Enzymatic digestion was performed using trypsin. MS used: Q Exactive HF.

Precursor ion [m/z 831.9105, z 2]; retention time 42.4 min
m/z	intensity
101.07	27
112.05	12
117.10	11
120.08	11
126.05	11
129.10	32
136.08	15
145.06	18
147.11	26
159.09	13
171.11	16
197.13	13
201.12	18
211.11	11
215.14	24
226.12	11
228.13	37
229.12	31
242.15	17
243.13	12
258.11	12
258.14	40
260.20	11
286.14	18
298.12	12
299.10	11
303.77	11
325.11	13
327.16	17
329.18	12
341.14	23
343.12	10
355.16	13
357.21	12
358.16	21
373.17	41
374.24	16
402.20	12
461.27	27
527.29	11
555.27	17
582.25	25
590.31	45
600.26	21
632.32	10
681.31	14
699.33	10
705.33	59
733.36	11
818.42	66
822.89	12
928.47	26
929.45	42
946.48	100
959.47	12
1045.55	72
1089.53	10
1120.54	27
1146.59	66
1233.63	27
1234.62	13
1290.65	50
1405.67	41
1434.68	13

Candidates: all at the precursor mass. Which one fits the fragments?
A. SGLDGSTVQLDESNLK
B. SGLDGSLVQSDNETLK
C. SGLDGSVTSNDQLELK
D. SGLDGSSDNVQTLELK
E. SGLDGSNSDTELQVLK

Result: A, SGLDGSTVQLDESNLK. The b and y ion matches total 16 for A, 9 for B, 10 for C, 9 for D and 9 for E.

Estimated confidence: near certain, 99%
Fragment assignments: immonium Q = 101.07 | y1-18 = 129.10 | b2 = 145.06 | y1 = 147.11 | internal GL = 171.11 | internal TV = 201.12 | internal VQ = 228.13 | internal LD = 229.12 | internal QL = 242.15 | b3 = 258.14 | y2 = 260.20 | internal GLD = 286.14 | internal TVQ = 329.18 | b4-18 = 355.16 | y3-17 = 357.21 | internal LDE = 358.16 | b4 = 373.17 | y3 = 374.24 | y4 = 461.27 | y5 = 590.31 | b7-18 = 600.26 | b8-18 = 699.33 | y6 = 705.33 | y7 = 818.42 | y8-18 = 928.47 | y8-17 = 929.45 | y8 = 946.48 | y9 = 1045.55 | y10 = 1146.59 | y11 = 1233.63 | y12 = 1290.65 | y13 = 1405.67